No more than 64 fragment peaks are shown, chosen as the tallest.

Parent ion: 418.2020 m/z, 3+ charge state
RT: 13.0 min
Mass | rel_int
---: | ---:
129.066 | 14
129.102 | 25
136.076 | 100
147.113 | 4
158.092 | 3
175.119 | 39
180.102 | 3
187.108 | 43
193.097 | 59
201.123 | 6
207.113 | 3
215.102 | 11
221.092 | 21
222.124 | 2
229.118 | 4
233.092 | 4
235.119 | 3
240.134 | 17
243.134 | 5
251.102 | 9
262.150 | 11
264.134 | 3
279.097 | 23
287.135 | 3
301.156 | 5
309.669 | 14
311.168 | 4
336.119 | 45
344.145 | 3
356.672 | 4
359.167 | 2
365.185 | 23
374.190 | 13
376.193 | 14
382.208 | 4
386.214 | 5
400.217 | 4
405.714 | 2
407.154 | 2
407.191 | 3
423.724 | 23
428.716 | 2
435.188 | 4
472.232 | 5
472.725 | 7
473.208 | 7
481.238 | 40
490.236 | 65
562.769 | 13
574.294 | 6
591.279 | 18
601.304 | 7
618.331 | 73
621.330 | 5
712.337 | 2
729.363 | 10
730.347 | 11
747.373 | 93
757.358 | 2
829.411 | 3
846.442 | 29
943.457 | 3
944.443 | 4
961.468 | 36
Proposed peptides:
  AGYDVEKNNSR 99%
PTMs: none
Chemical formula: C51H81N17O20
Theoretical neutral mass: 1251.5844 Da
Matched intensity: 89%
Bonds covered: 10 of 10
Identified fragments: 129.07 b2, 136.08 Imm-Y, 158.09 y1-NH3, 175.12 y1, 187.11 internal-DV-CO, 193.10 internal-GY-CO, 201.12 internal-VE-CO, 215.10 internal-DV, 221.09 internal-GY, 229.12 internal-VE, 251.10 internal-YD-CO, 262.15 y2, 264.13 a3, 279.10 internal-YD, 301.16 y5-NH3^2, 309.67 y5^2, 336.12 internal-GYD, 344.15 internal-DVE, 359.17 y3-NH3, 365.19 y6-H2O^2, 374.19 y6^2, 376.19 y3, 407.15 b4, 423.72 y7^2, 435.19 internal-GYDV, 472.73 y8-NH3^2, 473.21 y4-NH3, 481.24 y8^2, 490.24 y4, 562.77 y9^2, 591.28 y10^2, 601.30 y5-NH3, 618.33 y5, 729.36 y6-H2O, 730.35 y6-NH3, 747.37 y6, 829.41 y7-NH3, 846.44 y7, 943.46 y8-H2O, 944.44 y8-NH3, 961.47 y8

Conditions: The sample is from Homo sapiens. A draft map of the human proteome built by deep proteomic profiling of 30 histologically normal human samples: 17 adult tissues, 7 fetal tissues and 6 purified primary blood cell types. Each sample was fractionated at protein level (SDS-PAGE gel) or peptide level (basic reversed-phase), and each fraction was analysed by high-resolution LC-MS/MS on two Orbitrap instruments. Sample conditions: clinical group: histologically normal; time: fetal; material: ovary; extract: basic reversed-phase peptide fractionation; method: basic reversed-phase fractionation, LTQ Orbitrap Elite; fraction: 05. Frag. method: HCD.